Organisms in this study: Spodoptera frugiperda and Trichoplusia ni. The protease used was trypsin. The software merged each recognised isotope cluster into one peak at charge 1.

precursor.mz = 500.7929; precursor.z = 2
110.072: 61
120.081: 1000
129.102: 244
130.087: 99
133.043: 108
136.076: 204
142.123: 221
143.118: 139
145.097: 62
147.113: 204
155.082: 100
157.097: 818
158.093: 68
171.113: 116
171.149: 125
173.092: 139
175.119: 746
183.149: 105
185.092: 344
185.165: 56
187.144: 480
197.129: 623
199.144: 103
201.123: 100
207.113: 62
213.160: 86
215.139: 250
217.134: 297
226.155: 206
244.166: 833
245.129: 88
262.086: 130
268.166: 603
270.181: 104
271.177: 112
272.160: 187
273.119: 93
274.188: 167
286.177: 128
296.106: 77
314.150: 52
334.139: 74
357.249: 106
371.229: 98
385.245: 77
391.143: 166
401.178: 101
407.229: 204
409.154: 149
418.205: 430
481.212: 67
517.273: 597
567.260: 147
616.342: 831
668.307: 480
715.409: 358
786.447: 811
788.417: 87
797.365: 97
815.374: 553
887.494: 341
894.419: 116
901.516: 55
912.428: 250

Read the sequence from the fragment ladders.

With a charge of 2+, the precursor at m/z 500.7929 amounts to 999.571 Da as a neutral molecule.

Starting from water plus a proton (19.018), the y series reads from the C-terminus:
y1 175.119: +156.101 = R
y ion 418.205: +243.086 = a gap (could be D + Q, or E + N, or G + W, in either order)
y ion 517.273: +99.068 = V
y ion 616.342: +99.069 = V
y ion 715.409: +99.067 = V
y ion 786.447: +71.038 = A
y ion 887.494: +101.047 = T
Going from the last y ion to the whole peptide (MH+): 113.08 = L/I

b series read N-terminus first; origin at a proton (1.007):
b2 215.139: +214.132 = a gap (could be L/I + T, in either order)
b3 286.177: +71.038 = A
b4 385.245: +99.068 = V

Sequence with mass gaps: LTAVVV[243.086]R. Each L may be isoleucine.

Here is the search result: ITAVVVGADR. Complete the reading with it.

Gap 243.086 -> GAD (243.086)
Whole peptide: calculated 999.571 Da, measured 999.571.

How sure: 0.99
Ion assignments: 129.102 internal VG-CO, 143.118 internal AV-CO, 145.097 internal TA-CO, 155.082 internal TA-H2O, 157.097 internal VG, 158.093 y1-NH3, 171.113 internal AV, 171.149 internal VV-CO, 173.092 internal TA, 175.119 y1, 187.144 a2, 197.129 b2-H2O, 199.144 internal VV, 215.139 b2, 268.166 b3-H2O, 270.181 internal AVV, 272.160 internal TAV, 273.119 y2-NH3, 286.177 b3, 357.249 a4, 371.229 internal TAVV, 385.245 b4, 401.178 y4-NH3, 418.205 y4, 517.273 y5, 616.342 y6, 715.409 y7, 786.447 y8, 887.494 y9